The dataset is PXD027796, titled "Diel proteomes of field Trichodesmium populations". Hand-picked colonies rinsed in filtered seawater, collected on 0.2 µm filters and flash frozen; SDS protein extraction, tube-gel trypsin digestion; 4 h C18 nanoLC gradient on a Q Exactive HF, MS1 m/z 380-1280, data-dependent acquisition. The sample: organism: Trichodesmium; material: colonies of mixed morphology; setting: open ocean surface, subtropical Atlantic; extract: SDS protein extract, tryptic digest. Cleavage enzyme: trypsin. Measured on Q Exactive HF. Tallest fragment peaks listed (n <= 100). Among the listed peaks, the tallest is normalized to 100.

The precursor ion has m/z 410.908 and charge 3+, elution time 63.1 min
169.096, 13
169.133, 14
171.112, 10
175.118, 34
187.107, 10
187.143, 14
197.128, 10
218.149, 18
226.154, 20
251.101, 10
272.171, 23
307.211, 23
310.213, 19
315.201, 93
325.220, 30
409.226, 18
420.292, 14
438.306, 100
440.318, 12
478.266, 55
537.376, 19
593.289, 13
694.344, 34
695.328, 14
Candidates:
1. KPVIVTDYPAK (near certain, 99%)
PTMs: none
Elemental formula: C58H95N13O16
Explained intensity: 77%
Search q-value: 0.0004
Measured neutral mass: 1229.702 Da
Stretches of unproven order: K1-P2, A10-K11
Labelled peaks: 438.306 (b(4)), 315.201 (y(3)), 478.266 (y(4)), 694.344 (y(6)), 325.220 (b(3)), 307.211 (b(3)-H2O), 226.154 (b(2)), 537.376 (b(5)), 310.213 (int(PVI)), 218.149 (y(2)), 420.292 (b(4)-H2O), 169.133 (int(PV-CO)), 593.289 (y(5)), 169.096 (int(PA)), 197.128 (int(PV))